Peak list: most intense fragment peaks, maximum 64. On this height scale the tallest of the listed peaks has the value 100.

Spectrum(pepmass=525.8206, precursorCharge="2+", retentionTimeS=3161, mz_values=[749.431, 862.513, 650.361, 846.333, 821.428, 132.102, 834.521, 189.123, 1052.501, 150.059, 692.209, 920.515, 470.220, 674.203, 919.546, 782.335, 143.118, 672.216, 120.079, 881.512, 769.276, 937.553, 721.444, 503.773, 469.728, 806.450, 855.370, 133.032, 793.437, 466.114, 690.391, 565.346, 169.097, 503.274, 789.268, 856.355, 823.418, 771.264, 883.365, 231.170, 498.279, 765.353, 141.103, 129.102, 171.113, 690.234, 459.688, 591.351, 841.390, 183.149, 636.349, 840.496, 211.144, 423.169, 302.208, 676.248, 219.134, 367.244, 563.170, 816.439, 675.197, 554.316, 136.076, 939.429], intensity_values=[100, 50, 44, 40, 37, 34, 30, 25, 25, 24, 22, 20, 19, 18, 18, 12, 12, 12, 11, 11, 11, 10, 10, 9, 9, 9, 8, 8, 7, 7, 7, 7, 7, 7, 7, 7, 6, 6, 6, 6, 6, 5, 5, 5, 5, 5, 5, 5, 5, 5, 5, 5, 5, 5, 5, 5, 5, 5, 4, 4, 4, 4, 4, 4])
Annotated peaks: {"132.102": "y1", "189.123": "y2", "302.208": "y3", "840.496": "y8", "937.553": "y9", "211.144": "b2", "367.244": "b3", "650.361": "b6", "749.431": "b7", "862.513": "b8", "919.546": "b9", "171.113": "y2-H2O", "920.515": "y9-NH3", "183.149": "a2", "834.521": "a8", "636.349": "int. PRPGEV"}
Best match: IPRPGEVLGL
Conf.: high
Source protein: ATP-binding cassette sub-family E member 1 (ABCE1, P61221)
Protein positions: 99-108
Organism: Homo sapiens
Neutral mass: 1049.627 Da

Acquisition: The analysed material came from Homo sapiens. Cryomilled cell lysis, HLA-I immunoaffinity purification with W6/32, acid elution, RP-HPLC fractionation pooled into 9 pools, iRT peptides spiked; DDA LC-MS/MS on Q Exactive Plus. Sample conditions: strain: C1R.B*07:02; material: B-lymphoblastoid cells; genotype: transfected with HLA-B*07:02; treatment: uninfected; extract: HLA class I peptides immunopurified with W6/32 antibody; fraction: pool 5. Proteolytic digestion was not part of the sample preparation.